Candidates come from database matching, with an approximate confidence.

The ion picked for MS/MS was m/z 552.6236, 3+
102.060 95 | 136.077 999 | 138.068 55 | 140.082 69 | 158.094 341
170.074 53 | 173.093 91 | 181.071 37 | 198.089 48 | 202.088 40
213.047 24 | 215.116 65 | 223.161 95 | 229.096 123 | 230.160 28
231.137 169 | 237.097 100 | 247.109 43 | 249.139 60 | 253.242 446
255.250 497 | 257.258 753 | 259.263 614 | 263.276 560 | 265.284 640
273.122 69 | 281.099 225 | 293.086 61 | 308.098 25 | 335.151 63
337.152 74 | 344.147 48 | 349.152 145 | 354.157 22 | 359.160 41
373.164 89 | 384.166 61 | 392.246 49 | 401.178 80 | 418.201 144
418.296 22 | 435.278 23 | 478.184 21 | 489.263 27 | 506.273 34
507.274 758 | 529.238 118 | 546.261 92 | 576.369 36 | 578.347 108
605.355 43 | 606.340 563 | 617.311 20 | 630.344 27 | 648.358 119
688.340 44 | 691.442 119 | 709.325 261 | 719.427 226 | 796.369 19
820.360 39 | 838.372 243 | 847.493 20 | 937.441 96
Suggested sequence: (+304.21)-SDVLVEYQGEGR [near certain, 99%]
Mods: a TMTpro tag on the N-terminus
Elemental formula: C65[13C]7H115N17[15N]2O25
Calculated mass: 1654.8487 Da
Precursor error: +0.2 ppm
Share of listed intensity explained: 42%
Cleavages seen: 8 of 11
Measured neutral mass: 1654.849 Da
Order not shown by the fragments: G9-R12
What each peak is:
  136.077 imm Y
  507.274 b2
  606.340 b3
  158.094 y1-NH3
  709.325 y6
  838.372 y7
  719.427 b4
  349.152 int(YQG)
  418.201 y4
  529.238 y5-NH3
  578.347 a3
  937.441 y8
  546.261 y5
  401.178 y4-NH3
  215.116 y2-NH3
  392.246 b1
  820.360 y7-H2O
  489.263 b2-H2O

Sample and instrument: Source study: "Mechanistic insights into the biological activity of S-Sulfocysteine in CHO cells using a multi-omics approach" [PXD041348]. The sample is from Cricetulus griseus. Recorded for this sample: run type: fraction series; strain: CHO-K1 GS; material: cells; extract: tryptic peptides, high pH reversed-phase fraction; fraction: fraction 1. enzyme=trypsin. Measured on timsTOF Pro.